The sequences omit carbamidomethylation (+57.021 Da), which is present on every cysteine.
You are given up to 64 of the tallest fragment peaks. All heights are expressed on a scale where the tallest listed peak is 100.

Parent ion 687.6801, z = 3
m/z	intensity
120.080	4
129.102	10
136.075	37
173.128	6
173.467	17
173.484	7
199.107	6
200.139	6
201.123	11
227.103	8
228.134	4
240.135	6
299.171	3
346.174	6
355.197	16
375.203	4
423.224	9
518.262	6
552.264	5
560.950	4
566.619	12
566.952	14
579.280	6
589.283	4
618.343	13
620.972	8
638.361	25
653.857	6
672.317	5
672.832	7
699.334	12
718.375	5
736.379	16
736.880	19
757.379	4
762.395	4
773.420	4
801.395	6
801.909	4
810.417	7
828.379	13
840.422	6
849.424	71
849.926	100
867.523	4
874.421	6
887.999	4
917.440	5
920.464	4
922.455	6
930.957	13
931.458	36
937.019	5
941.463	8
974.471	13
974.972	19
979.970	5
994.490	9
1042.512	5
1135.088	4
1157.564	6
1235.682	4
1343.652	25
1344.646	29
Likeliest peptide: LSYPEKPGFTLEFEFEK
Estimated confidence: 99%
Other candidates: none in contention
Modified residues: none
Elemental formula: C99H141N19O29
Monoisotopic mass: 2060.0143 Da
Protein's organism: Schizosaccharomyces japonicus
Residues whose order the peaks leave open: P4-E5, P7-F9, F15-K17
Fragment ions: 423.224 y(3); 552.264 y(4); 699.334 y(5); 828.379 y(6); 941.463 y(7); 1042.512 y(8); 1343.652 y(11); 736.379 y(12)++; 849.424 y(14)++; 566.619 y(14)+++; 930.957 y(15)++; 620.972 y(15)+++; 974.471 y(16)++; 201.123 b(2); 718.375 b(6); 129.102 y(1)-H2O; 840.422 y(14)-H2O++; 346.174 b(3)-H2O; 173.128 a(2); 355.197 int. PEK; 518.262 int. YPEK; 120.080 immonium F; 136.075 immonium Y; 566.952 y(14)+++ isotope; 736.880 y(12)++ isotope; 849.926 y(14)++ isotope; 974.972 y(16)++ isotope; 1344.646 y(11) isotope

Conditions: Material from Schizosaccharomyces japonicus was analysed. Conditions of this sample: material: vegetative cells; genotype: Pab2-TurboID fusion; treatment: bait: Pab2-TurboID proximity labeling; extract: streptavidin enrichment of biotinylated proteins. The proteins were cleaved with trypsin. Peptides were fragmented with HCD and the spectra were recorded on Orbitrap Fusion.